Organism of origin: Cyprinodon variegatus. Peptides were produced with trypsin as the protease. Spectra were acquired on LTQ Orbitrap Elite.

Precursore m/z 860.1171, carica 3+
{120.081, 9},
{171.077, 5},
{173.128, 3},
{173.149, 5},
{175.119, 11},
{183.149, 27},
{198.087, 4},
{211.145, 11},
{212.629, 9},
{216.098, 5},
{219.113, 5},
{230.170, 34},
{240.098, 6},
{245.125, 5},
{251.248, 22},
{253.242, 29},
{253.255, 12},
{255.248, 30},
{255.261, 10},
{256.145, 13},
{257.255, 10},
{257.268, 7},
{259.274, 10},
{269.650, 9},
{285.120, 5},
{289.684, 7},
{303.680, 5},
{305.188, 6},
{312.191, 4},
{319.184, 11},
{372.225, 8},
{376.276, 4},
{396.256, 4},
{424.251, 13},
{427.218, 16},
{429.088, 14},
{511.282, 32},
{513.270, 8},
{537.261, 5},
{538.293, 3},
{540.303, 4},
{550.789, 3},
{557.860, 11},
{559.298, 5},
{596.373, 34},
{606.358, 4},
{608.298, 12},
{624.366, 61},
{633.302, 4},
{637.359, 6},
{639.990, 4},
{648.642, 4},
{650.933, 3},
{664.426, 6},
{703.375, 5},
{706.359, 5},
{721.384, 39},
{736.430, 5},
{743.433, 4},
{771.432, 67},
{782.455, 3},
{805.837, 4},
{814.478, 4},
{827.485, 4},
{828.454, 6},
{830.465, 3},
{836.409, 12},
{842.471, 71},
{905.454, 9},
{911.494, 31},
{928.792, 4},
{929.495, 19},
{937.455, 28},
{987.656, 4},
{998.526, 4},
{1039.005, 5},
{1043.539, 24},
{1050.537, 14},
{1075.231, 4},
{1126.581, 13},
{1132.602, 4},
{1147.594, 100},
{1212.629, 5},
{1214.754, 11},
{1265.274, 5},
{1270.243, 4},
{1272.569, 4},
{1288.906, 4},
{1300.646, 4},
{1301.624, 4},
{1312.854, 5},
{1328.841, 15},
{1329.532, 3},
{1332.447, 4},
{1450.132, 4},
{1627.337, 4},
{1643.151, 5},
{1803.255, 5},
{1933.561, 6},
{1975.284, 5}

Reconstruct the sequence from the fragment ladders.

Precursor m/z 860.1171, charge 3+, neutral mass 2577.329 Da.

y ladder from the C-terminus, baseline water + proton = 19.018:
y1 175.119: +156.101 = R
y 537.261: +362.142 = an unresolved gap
y 608.298: +71.037 = A
y 721.384: +113.086 = L/I
y 836.409: +115.025 = D
y 937.455: +101.046 = T
y 1050.537: +113.082 = L/I
y 1147.594: +97.057 = P
Between the last y ion and the whole peptide (MH+): 1430.74 = an unresolved gap

b-ion series, N-terminus onward, starting at 1.007 (a proton):
b1 424.251: +423.244 = H(+57.02) with the terminal +229.16
b2 511.282: +87.031 = S
b3 624.366: +113.084 = L/I
b4 771.432: +147.066 = F
b5 842.471: +71.039 = A
b6 929.495: +87.024 = S
b7 1043.539: +114.044 = N

Given the precursor mass, the b ion at 1043.539 and the y ion at 1147.594 break bonds that are 388.21 apart: an unresolved gap

Combined: [+229.1629]-H[+57.0215]SLFASN[gap 388.21]PLTDLA[gap 362.142]R. These steps give only the mass of each gap. Read L as L or I.

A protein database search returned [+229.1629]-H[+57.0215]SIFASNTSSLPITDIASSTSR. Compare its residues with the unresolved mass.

Gap 388.21 -> TSSL (388.196)
Gap 362.142 -> SSTS (362.144)
Whole peptide: calculated 2577.324 Da, measured 2577.329.

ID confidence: 90%
Peak annotations:
- 175.119: y1
- 537.261: y5
- 608.298: y6
- 721.384: y7
- 836.409: y8
- 937.455: y9
- 1050.537: y10
- 1147.594: y11
- 424.251: b1
- 212.629: b1 2+
- 511.282: b2
- 256.145: b2 2+
- 624.366: b3
- 771.432: b4
- 842.471: b5
- 929.495: b6
- 1043.539: b7
- 245.125: y2-NH3
- 703.375: y7-H2O
- 606.358: b3-H2O
- 303.680: b3-H2O 2+
- 911.494: b6-H2O
- 513.270: b7-H2O 2+
- 1126.581: b8-H2O
- 1300.646: b10-H2O
- 1301.624: b10-NH3
- 396.256: a1
- 596.373: a3
- 814.478: a5
- 183.149: internal LP-CO
- 198.087: internal NT-H2O
- 211.145: internal LP
- 216.098: internal NT
- 219.113: internal FA
- 312.191: internal PIT
- 427.218: internal PITD
- 540.303: internal PITDI
- 120.081: F immonium
- 230.170: intact tag